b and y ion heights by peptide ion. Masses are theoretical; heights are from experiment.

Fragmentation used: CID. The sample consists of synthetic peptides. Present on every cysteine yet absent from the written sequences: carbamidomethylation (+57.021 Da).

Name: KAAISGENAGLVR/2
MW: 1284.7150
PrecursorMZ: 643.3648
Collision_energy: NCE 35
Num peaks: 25
200.1394 2 b2
271.1765 3 b3
274.1874 2 y2
384.2605 15 b4
387.2714 1 y3
444.2929 7 y4
471.2926 5 b5
508.2802 3 y10(2+)
515.3300 4 y5
528.3140 2 b6
543.7988 2 y11(2+)
579.3173 2 y12(2+)
629.3729 12 y6
657.3566 4 b7
758.4155 7 y7
771.3995 2 b8
815.4370 36 y8
842.4366 3 b9
899.4581 1 b10
902.4690 100 y9
1012.5422 4 b11
1015.5531 21 y10
1086.5902 31 y11
1111.6106 6 b12
1157.6273 31 y12

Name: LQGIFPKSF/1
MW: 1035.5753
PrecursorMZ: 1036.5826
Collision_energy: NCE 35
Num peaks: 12
299.1714 1 b3
381.2133 9 y3
412.2554 2 b4
478.2660 100 y4
559.3239 16 b5
625.3344 50 y5
656.3766 4 b6
738.4185 4 y6
784.4716 16 b7
795.4399 42 y7
871.5036 52 b8
923.4985 2 y8

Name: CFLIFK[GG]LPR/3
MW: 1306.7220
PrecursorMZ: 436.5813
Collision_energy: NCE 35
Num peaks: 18
175.1190 9 y1
193.1315 2 y3(2+)
272.1717 100 y2
308.1064 12 b2
314.2005 59 y4(2+)
385.2558 99 y3
387.7347 78 y5(2+)
421.1904 46 b3
444.2767 6 y6(2+)
462.2440 12 b6(2+)
500.8188 11 y7(2+)
518.7861 7 b7(2+)
534.2745 45 b4
574.3530 3 y8(2+)
627.3937 19 y4
681.3429 31 b5
774.4621 5 y5
923.4808 4 b6

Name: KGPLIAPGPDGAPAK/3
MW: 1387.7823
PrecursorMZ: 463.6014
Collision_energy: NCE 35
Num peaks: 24
290.6945 4 b6(2+)
315.2027 2 y3
328.1741 42 y7(2+)
339.2209 1 b7(2+)
367.7316 8 b8(2+)
386.2398 2 y4
396.2605 10 b4
405.2112 100 y9(2+)
416.2580 2 b9(2+)
440.7298 58 y10(2+)
443.2613 12 y5
473.7715 2 b10(2+)
502.2822 3 b11(2+)
509.3446 27 b5
537.8007 5 b12(2+)
558.2882 5 y6
580.3817 47 b6
602.3402 2 y13(2+)
621.8457 3 b14(2+)
630.8510 2 y14(2+)
655.3409 8 y7
712.3624 5 y8
734.4559 18 b8
809.4152 5 y9